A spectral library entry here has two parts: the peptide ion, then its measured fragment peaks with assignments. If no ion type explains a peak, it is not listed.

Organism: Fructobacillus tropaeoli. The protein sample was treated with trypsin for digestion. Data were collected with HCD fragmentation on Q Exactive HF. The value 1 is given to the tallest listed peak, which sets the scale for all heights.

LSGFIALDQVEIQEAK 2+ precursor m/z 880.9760
72.081 = 0.06 imm(V)
84.081 = 0.05 imm(K-NH3)
86.097 = 1.00 imm(L/I)
101.071 = 0.03 imm(Q)
120.081 = 0.22 imm(F)
129.102 = 0.06 y1-H2O
130.086 = 0.06 y1-NH3
147.113 = 0.11 y1
157.134 = 0.12 IA-CO internal
173.128 = 0.08 a2
177.102 = 0.08 GF-CO internal
183.112 = 0.04 b2-H2O
185.128 = 0.28 IA internal
201.123 = 0.18 b2
205.097 = 0.06 GF internal
218.150 = 0.11 y2
229.118 = 0.06 LD internal
233.163 = 0.05 FI-CO internal
240.134 = 0.24 b3-H2O
242.149 = 0.03 IQ internal
244.092 = 0.04 DQ internal
258.109 = 0.04 QE internal
258.144 = 0.18 b3
261.160 = 0.03 FI internal
292.129 = 0.29 SGF internal
298.212 = 0.05 IAL internal
300.155 = 0.19 ALD internal
318.180 = 0.11 GFI internal
329.143 = 0.03 QEA internal
329.182 = 0.07 y3-H2O
332.198 = 0.02 FIA internal
347.192 = 0.08 y3
357.174 = 0.04 LDQ internal
371.191 = 0.19 EIQ internal
377.218 = 0.59 a4
387.202 = 0.08 b4-H2O
389.217 = 0.07 GFIA internal
405.212 = 0.39 b4
413.238 = 0.06 IALD internal
428.214 = 0.04 ALDQ internal
445.277 = 0.03 FIAL internal
457.236 = 0.04 y4-H2O
472.204 = 0.02 DQVE internal
475.251 = 0.16 y4
490.301 = 0.08 a5
500.288 = 0.03 b5-H2O
518.296 = 0.04 b5
561.338 = 0.06 a6
571.324 = 0.03 b6-H2O
588.332 = 0.09 y5
589.334 = 0.10 b6
717.374 = 0.07 y6
816.443 = 0.02 y7
Confidence: confident, 99%

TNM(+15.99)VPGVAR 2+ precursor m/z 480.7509
70.066 = 0.28 imm(P)
72.081 = 0.19 imm(V)
74.061 = 0.26 a1
87.056 = 0.08 imm(N)
175.119 = 0.15 y1
198.088 = 0.04 b2-H2O
199.072 = 0.03 b2-NH3
216.098 = 0.18 b2
246.155 = 0.05 y2
299.135 = 0.04 b3-CH4SO
325.188 = 0.03 PGVA internal
345.122 = 0.04 b3-H2O
346.107 = 0.07 b3-NH3
363.133 = 0.19 b3
402.247 = 0.06 y4
499.299 = 1.00 y5
598.366 = 0.11 y6
681.402 = 0.08 y7-CH4SO
745.407 = 0.04 y7
Confidence: confident, 99%

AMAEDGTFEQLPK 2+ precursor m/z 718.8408
70.066 = 0.14 imm(P)
74.061 = 0.03 imm(T)
84.081 = 0.07 imm(K-NH3)
86.097 = 0.14 imm(L/I)
101.071 = 0.06 imm(Q)
102.055 = 0.08 imm(E)
104.053 = 0.19 imm(M)
120.081 = 0.12 imm(F)
129.103 = 0.18 y1-H2O
130.086 = 0.03 y1-NH3
147.113 = 0.13 y1
173.091 = 0.21 AE-CO internal
175.090 = 1.00 a2
201.086 = 0.23 AE internal
203.085 = 0.99 b2
226.155 = 0.07 y2-H2O
244.165 = 0.54 y2
258.109 = 0.03 EQ internal
274.123 = 0.23 b3
277.119 = 0.03 FE internal
316.114 = 0.10 AED internal
357.249 = 0.09 y3
403.161 = 0.05 b4
405.178 = 0.06 FEQ internal
468.280 = 0.05 y4-NH3
485.309 = 0.05 y4
761.420 = 0.04 y6
Confidence: confident, 99%